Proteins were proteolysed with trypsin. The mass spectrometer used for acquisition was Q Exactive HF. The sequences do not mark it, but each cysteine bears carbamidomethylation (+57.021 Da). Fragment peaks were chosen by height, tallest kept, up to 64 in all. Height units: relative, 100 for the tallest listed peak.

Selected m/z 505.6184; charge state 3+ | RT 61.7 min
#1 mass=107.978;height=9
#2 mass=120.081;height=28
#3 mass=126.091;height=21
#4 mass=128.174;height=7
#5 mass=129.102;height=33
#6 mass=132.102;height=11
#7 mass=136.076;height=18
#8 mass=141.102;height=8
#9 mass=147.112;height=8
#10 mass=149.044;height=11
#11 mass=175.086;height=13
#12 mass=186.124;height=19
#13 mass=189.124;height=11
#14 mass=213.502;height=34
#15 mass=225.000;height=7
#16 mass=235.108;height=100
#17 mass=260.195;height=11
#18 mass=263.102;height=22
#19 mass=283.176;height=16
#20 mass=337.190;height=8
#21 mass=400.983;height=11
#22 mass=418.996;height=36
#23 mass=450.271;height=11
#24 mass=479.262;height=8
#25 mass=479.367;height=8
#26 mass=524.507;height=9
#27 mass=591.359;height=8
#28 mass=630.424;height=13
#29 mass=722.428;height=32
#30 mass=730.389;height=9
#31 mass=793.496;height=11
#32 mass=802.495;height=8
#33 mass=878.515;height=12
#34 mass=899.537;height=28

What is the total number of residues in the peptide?
It has 13 residues.

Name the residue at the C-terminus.
Lysine, symbol K.

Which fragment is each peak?
120.08 = imm(F), 126.09 = imm(K(ac)-NH3), 129.10 = y1-H2O, 147.11 = y1, 235.11 = a2, 260.20 = y2, 263.10 = b2, 283.18 = int(PGK), 450.27 = y7 2+, 591.36 = y10 2+, 802.50 = y6, 899.54 = y7

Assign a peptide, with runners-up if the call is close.
DFAPGKPLK[Acetyl]CVIK [99%]

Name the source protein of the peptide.
Aconitate hydratase, mitochondrial (Aco2, Q99KI0), residues 731 to 743.

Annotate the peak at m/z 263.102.
m/z 263.102 is due to b2, that is, the first 2 residues (DF), charge 1+.